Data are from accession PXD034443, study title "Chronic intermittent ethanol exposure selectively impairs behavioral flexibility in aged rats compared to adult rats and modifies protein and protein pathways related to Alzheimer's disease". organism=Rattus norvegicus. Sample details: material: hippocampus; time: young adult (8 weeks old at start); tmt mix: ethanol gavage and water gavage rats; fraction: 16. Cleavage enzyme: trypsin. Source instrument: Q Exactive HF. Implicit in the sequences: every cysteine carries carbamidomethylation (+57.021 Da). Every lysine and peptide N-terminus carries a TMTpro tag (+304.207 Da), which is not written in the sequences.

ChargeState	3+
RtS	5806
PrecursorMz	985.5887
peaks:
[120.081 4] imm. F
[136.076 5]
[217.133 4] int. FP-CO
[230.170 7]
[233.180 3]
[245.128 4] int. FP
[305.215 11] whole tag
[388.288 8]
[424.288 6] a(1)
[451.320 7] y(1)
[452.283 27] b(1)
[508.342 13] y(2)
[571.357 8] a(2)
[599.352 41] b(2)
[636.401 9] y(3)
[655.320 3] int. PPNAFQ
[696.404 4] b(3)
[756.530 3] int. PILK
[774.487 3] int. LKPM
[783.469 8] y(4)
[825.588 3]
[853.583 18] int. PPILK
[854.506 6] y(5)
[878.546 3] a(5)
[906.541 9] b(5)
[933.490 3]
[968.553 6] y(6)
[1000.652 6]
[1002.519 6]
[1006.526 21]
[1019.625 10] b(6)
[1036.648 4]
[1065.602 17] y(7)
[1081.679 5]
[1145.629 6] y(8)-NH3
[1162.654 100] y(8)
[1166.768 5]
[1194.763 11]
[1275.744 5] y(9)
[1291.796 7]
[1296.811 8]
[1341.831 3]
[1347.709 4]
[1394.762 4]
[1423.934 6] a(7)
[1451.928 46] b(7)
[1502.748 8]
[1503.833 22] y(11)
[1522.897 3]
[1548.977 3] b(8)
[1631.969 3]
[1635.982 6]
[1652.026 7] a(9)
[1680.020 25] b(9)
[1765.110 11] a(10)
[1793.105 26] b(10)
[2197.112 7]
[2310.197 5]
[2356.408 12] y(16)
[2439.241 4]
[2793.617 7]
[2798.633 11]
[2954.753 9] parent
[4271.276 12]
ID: FFPPILKPMLPPNAFQGK (0.99)
PTMs: only the fixed ones | Elemental formula: C125[13C]21H227N25[15N]6O30S | Mass error: +0.2 ppm | Backbone bonds with an ion: 16 of 17 | From protein: 2,4-dienoyl-CoA reductase [(3E)-enoyl-CoA-producing], mitochondrial (Decr1, Q64591) | Residues: 43-60 | Residues whose order the peaks leave open: P4-I5